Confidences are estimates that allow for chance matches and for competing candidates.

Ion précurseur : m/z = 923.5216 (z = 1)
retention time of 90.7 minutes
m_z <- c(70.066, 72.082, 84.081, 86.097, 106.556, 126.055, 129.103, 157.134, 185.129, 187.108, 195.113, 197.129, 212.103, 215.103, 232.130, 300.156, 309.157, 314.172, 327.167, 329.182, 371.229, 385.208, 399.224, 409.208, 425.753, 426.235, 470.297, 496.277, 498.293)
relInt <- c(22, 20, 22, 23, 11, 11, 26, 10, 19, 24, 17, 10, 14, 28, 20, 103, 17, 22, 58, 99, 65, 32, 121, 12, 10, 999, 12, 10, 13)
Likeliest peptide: AIDVVPPNV - high
PTMs: none
Elemental formula: C42H70N10O13
Precursor mass error: +2.1 ppm
Intensity explained: 90%
Bond coverage: 6 of 8
Source protein: CASP8 and FADD-like apoptosis regulator (CFLAR, O15519)
Protein's organism: Homo sapiens
Ion assignments: 232.130: y2, 329.182: y3, 426.235: y4, 185.129: b2, 300.156: b3, 399.224: b4, 498.293: b5, 409.208: y4-NH3, 157.134: a2, 371.229: a4, 470.297: a5, 187.108: internal DV-CO, 195.113: internal PP, 197.129: internal VP, 212.103: internal PN, 215.103: internal DV, 309.157: internal PPN, 314.172: internal DVV, 70.066: imm P, 72.082: imm V, 86.097: imm L/I

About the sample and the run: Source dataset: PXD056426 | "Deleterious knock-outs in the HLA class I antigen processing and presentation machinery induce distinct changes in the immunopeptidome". Biological source: Homo sapiens. The sample: strain: HAP1; material: cultured cells; extract: HLA class I immunopeptides (W6/32 immunoprecipitation). The experiment did not involve protease digestion of the sample. Spectra were recorded on Q Exactive HF using HCD fragmentation.